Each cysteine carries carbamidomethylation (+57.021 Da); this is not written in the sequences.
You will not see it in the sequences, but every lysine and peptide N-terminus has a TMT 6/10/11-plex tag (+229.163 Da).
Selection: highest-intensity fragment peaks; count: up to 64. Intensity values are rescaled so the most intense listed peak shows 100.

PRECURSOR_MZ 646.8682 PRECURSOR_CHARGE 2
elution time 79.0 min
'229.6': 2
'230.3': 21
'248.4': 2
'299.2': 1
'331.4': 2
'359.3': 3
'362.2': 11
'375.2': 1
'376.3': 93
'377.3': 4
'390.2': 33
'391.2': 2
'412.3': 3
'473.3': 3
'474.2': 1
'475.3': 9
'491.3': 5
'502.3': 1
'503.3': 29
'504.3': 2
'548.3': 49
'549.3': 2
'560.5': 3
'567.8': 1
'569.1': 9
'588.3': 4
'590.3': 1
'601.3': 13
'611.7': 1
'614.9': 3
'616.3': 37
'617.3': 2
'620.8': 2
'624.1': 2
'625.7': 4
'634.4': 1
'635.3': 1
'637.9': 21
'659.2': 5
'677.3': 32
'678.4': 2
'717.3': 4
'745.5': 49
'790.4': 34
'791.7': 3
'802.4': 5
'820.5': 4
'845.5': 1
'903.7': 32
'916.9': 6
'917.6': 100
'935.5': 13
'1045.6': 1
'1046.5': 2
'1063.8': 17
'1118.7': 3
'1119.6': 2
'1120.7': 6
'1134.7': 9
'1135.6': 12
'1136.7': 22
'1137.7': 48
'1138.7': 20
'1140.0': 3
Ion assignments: 376.3 -> y1 +K, 491.3 -> y2 +D, 548.3 -> y3 +G, 677.3 -> y4 +Q[Deamidated], 790.4 -> y5 +L, 903.7 -> y6 +L, 390.2 -> b1 +C, 503.3 -> b2 +L, 616.3 -> b3 +L, 745.5 -> b4 +Q[Deamidated], 802.4 -> b5 +G, 917.6 -> b6 +D, 359.3 -> y1-NH3, 473.3 -> y2-H2O, 659.2 -> y4-H2O, 362.2 -> a1, 475.3 -> a2, 588.3 -> a3, 717.3 -> a4, 637.9 -> parent-H2O^2, 377.3 -> y1 isotope, 391.2 -> b1 isotope, 504.3 -> b2 isotope, 549.3 -> y3 isotope, 617.3 -> b3 isotope, 678.4 -> y4 isotope
Best hit: CLLQ[Deamidated]GDK, probability 0.99
PTMs: deamidation on Q4; Chemical formula: C50[13C]8H99N11[15N]2O17S; Calculated mass: 1291.7212 Da; Precursor mass error: +0.5 ppm; Cleavages seen: 6 of 6; Protein match: Phosphoglycerate kinase (PGK, A0SNX2); Residues: 238-244; Taxon: Paratrimastix pyriformis

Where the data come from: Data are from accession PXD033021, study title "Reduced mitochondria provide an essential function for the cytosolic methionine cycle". Material from Paratrimastix pyriformis was analysed. Conditions of this sample: material: cells; tmt channels: differential centrifugation subcellular fractions (LOPIT). Enzyme used for proteolysis: trypsin. Mass spectrometer Orbitrap Fusion, fragmentation CID. Fragments were measured at unit resolution, so match them within 0.5 m/z.